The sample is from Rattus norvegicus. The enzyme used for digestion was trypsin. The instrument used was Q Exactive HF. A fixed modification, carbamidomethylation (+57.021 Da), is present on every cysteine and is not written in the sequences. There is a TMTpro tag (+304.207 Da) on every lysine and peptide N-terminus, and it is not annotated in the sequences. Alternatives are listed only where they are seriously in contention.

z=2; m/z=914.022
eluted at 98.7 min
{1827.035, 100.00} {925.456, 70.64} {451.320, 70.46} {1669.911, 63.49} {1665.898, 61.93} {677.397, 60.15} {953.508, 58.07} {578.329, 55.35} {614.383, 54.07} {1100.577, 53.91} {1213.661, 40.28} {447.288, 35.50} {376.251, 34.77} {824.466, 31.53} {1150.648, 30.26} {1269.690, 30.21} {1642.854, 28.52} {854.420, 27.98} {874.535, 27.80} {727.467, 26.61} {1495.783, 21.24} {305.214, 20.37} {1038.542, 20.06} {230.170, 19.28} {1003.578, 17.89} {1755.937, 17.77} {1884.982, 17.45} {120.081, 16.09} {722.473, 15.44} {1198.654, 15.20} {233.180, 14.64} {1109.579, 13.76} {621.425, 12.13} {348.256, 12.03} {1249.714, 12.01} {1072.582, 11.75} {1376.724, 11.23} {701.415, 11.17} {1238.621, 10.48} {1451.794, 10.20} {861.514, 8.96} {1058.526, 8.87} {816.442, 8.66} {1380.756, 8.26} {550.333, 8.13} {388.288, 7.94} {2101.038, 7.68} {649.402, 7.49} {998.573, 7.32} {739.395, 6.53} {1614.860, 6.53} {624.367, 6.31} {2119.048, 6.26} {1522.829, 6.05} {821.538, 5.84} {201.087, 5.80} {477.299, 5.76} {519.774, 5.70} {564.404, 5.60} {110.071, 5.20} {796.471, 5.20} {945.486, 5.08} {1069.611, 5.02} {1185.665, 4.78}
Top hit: AAMVFEFLYK, probability 99%
PTMs: only the fixed ones
Formula: C76[13C]14H137N13[15N]4O20S
Explained intensity: 58%
Cleavages seen: 9 of 9
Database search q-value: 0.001
From protein: AP-2 complex subunit mu (Ap2m1, P84092)
Protein positions: 75-84
Species: Rattus norvegicus
Cleavage: one end was not made by the enzyme
Fragment matches:
m/z 451.320: y1
m/z 614.383: y2
m/z 727.467: y3
m/z 874.535: y4
m/z 1003.578: y5
m/z 1150.648: y6
m/z 1249.714: y7
m/z 1380.756: y8
m/z 1451.794: y9
m/z 376.251: b1
m/z 447.288: b2
m/z 578.329: b3
m/z 677.397: b4
m/z 824.466: b5
m/z 953.508: b6
m/z 1100.577: b7
m/z 1213.661: b8
m/z 1376.724: b9
m/z 348.256: a1
m/z 550.333: a3
m/z 649.402: a4
m/z 796.471: a5
m/z 1072.582: a7
m/z 1185.665: a8
m/z 1827.035: precursor
m/z 120.081: imm(F)
m/z 305.214: cleaved tag